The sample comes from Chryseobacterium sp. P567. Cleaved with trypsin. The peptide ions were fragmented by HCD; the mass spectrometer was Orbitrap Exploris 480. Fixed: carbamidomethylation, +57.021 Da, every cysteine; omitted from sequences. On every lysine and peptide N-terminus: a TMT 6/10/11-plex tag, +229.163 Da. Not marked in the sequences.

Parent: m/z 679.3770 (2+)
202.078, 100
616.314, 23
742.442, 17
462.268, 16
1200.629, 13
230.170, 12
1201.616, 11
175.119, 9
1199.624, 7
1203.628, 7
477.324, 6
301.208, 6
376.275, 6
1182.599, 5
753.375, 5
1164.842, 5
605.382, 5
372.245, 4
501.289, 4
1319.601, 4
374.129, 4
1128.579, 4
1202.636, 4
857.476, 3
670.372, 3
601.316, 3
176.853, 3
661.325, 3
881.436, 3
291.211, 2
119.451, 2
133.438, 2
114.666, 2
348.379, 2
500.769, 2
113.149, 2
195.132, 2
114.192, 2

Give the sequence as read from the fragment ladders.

The 2+ precursor ion, m/z 679.3770, has neutral mass 1356.739 Da.

y ladder, starting at 19.018 for water plus a proton, read from the C-terminus:
y1 376.275: +357.257 = K(+229.16)
y2 477.324: +101.049 = T
y3 605.382: +128.058 = Q
y4 742.442: +137.060 = H
y5 857.476: +115.034 = D
Beyond the last y ion, up to the whole peptide (MH+): 500.27 = a gap (residues unknown)

Reading the b ions from the N-terminus, with a proton (1.007) as the start:
b1 301.208: +300.201 = A with the terminal +229.16
b2 372.245: +71.037 = A
b3 501.289: +129.044 = E
b4 616.314: +115.025 = D
b5 753.375: +137.061 = H
b6 881.436: +128.061 = Q
How far from the last b ion to MH+ minus water? 458.30 = possibly K(+229.16) + T (order not shown)

The spectrum matches AAEDHQTK, whose calculated mass is 1356.740 Da.

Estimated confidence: 99%
Annotated peaks: 230.170 [tag ion], 301.208 [b1], 372.245 [b2], 376.275 [y1], 477.324 [y2], 501.289 [b3], 605.382 [y3], 616.314 [b4], 670.372 [parent-H2O 2+], 742.442 [y4], 753.375 [b5], 857.476 [y5], 881.436 [b6]